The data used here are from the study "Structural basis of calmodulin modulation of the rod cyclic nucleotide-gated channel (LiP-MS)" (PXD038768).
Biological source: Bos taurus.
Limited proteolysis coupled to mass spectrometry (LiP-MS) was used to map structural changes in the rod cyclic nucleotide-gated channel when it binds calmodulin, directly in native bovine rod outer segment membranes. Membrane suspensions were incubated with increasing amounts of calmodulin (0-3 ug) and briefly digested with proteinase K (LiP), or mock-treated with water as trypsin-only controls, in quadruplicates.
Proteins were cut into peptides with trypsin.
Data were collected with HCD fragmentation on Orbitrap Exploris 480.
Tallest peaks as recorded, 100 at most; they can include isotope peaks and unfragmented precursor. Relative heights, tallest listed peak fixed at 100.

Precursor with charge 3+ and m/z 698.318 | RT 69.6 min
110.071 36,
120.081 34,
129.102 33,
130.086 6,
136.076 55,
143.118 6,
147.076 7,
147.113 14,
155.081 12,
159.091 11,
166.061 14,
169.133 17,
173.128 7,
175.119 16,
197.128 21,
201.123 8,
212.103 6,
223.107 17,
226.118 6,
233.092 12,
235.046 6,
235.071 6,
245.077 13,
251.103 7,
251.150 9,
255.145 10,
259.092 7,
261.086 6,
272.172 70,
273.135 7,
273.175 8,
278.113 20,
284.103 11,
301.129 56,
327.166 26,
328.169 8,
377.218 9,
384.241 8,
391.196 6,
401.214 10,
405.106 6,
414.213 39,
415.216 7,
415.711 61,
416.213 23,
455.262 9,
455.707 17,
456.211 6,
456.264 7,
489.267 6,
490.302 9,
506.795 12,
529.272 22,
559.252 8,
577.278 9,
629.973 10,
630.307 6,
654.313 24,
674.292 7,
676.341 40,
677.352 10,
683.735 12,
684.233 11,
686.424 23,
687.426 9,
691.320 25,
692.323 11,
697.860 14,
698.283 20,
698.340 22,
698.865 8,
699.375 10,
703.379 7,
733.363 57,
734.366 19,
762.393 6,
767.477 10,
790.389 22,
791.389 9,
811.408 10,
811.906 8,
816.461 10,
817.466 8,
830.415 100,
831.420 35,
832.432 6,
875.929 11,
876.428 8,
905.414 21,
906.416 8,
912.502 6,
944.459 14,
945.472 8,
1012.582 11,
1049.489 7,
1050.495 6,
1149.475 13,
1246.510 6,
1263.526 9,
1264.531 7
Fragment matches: y1 (175.119) | y2 (272.172) | y3 (401.214) | y4 (529.272) | y5 (676.341) | y6 (733.363) | y7 (830.415) | y7++ (415.711) | y8 (944.459) | b2 (301.129) | b3 (414.213) | b4 (577.278) | b5 (691.320) | b6 (790.389) | b7 (905.414) | b9 (1149.475) | b10 (1263.526) | y2-NH3 (255.145) | b5-NH3 (674.292) | b10-NH3 (1246.510) | a2 (273.135) | a6 (762.393) | int(PG) (155.081) | int(NP) (212.103) | int(DE) (245.077) | int(HI) (251.150) | int(YN) (278.113) | int(IYN) (391.196) | int(PGFQE) (559.252) | imm. H (110.071) | imm. F (120.081) | imm. Y (136.076) | y2 iso1 (273.175) | b3 iso1 (415.216) | y7++ iso1 (416.213) | b5 iso1 (692.323) | y6 iso1 (734.366) | b6 iso1 (791.389) | y7 iso1 (831.420) | b7 iso1 (906.416) | b10 iso1 (1264.531)
Proposed peptide: YHIYNVDEDNPGFQEPR
ID confidence: 0.99
Chemical formula: C93H129N25O31 | Matched intensity: 60% | Bond coverage: 14 of 16 | Protein: Rhodopsin kinase GRK1 (GRK1, P28327) | Observed mass: 2091.932 Da